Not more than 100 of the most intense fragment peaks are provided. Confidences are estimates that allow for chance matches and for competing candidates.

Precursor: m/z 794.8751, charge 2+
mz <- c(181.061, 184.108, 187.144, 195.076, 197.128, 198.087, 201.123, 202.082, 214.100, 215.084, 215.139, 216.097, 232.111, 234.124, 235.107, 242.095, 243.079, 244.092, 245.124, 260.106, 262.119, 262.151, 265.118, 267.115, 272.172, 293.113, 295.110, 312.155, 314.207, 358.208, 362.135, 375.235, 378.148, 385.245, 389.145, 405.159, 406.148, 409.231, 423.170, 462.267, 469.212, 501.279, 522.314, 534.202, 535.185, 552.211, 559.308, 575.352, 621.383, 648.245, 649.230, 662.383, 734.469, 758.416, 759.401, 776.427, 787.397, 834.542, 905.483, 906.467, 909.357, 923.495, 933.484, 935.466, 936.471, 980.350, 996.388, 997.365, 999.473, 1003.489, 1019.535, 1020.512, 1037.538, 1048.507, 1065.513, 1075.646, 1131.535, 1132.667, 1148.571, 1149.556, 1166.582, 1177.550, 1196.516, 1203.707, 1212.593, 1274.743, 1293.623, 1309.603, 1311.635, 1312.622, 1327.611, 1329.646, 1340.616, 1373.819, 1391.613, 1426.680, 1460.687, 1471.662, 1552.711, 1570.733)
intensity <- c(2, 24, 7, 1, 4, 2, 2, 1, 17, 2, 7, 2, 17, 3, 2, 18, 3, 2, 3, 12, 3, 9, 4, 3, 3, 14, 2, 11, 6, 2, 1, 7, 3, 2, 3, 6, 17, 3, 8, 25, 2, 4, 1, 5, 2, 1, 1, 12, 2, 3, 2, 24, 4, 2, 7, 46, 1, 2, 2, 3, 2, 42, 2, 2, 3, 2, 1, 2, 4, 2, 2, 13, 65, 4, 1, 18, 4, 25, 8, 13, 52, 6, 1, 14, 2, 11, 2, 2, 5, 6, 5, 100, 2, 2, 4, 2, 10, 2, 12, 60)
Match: QMYENFNSLSLSR, probability 99%
PTMs: none; Calculated monoisotopic mass: 1587.7351 Da; Precursor mass error: +0.3 ppm; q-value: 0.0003; Protein: ATP-dependent RNA helicase DRS1 (DRS1, P32892); Position in protein: 228-240; Protein's organism: Saccharomyces cerevisiae; Measured neutral mass: 1587.736 Da
Labelled peaks: {"y2": 262.151, "y3": 375.235, "y4": 462.267, "y5": 575.352, "y6": 662.383, "y7": 776.427, "y8": 923.495, "y9": 1037.538, "y10": 1166.582, "y11": 1329.646, "y12": 1460.687, "b2": 260.106, "b3": 423.170, "b4": 552.211, "b11": 1327.611, "y2-NH3": 245.124, "y3-NH3": 358.208, "y7-H2O": 758.416, "y7-NH3": 759.401, "y8-H2O": 905.483, "y8-NH3": 906.467, "y9-H2O": 1019.535, "y9-NH3": 1020.512, "y10-H2O": 1148.571, "y10-NH3": 1149.556, "y11-H2O": 1311.635, "y11-NH3": 1312.622, "b2-H2O": 242.095, "b2-NH3": 243.079, "b3-H2O": 405.159, "b3-NH3": 406.148, "b4-H2O": 534.202, "b4-NH3": 535.185, "b5-H2O": 648.245, "b5-NH3": 649.230, "b7-H2O": 909.357, "b8-H2O": 996.388, "b8-NH3": 997.365, "b10-H2O": 1196.516, "a2": 232.111, "internal-SL": 201.123, "internal-NS": 202.082, "internal-EN-CO": 216.097, "internal-NF-CO": 234.124, "internal-EN": 244.092, "internal-NF": 262.119, "internal-YE-CO": 265.118, "internal-MY-CO": 267.115, "internal-YE": 293.113, "internal-MY": 295.110, "internal-LSL": 314.207}

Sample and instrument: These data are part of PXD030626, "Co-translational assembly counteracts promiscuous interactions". The sample was sourced from Saccharomyces cerevisiae. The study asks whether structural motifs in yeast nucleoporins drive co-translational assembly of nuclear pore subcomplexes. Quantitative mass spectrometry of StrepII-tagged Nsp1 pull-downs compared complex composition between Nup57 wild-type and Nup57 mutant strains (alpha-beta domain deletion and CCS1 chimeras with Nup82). The sample: material: affinity pull-down eluate. Digestion was done with trypsin. The measurements were made on Orbitrap Fusion Lumos. The peak lists were processed by MaxQuant, which moves fragments of known charge to their 1+ m/z.